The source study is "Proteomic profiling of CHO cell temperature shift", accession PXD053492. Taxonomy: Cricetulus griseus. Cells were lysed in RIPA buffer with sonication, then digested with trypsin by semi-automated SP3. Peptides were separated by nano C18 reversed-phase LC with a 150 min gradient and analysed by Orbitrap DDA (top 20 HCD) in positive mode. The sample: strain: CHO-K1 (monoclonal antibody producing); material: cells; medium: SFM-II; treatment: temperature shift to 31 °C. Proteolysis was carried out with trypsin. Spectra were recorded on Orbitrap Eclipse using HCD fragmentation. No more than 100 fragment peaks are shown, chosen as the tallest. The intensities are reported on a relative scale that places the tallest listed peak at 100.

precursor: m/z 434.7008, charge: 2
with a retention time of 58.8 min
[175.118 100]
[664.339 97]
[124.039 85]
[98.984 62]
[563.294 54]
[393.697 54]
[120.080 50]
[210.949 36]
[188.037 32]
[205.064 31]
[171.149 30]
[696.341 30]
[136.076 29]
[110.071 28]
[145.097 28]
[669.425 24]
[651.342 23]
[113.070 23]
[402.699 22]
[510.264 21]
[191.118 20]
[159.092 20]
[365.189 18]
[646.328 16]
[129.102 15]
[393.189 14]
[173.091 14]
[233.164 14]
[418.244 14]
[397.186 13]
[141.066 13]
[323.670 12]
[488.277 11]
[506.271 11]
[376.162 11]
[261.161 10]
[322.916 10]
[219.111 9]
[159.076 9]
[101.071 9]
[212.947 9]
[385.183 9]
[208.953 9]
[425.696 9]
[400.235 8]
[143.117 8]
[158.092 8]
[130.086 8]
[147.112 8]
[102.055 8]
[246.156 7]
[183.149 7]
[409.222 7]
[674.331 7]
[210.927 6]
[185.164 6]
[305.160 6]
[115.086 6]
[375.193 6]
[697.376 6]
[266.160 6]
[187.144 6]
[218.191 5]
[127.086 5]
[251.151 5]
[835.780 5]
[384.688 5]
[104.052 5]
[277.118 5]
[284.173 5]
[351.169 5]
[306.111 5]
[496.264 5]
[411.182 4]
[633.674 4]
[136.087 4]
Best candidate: GM(ox)TGIW(diox)R
Probability correct: 90%
Calculated monoisotopic mass: 867.3909 Da
Precursor mass error: -4.4 ppm
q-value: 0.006
Stretches of unproven order: G1-M2
Fragment ions:
104.052	imm(M)
141.066	b2-CH4SO+
158.092	y1-NH3+
159.092	imm(W)
175.118	y1+
205.064	b2+
306.111	b3+
323.670	y5-H2O++
376.162	y2-NH3+
393.189	y2+
397.186	y6-H2O++
402.699	p-CH4SO++
425.696	p-H2O++
506.271	y3+
563.294	y4+
646.328	y5-H2O+
664.339	y5+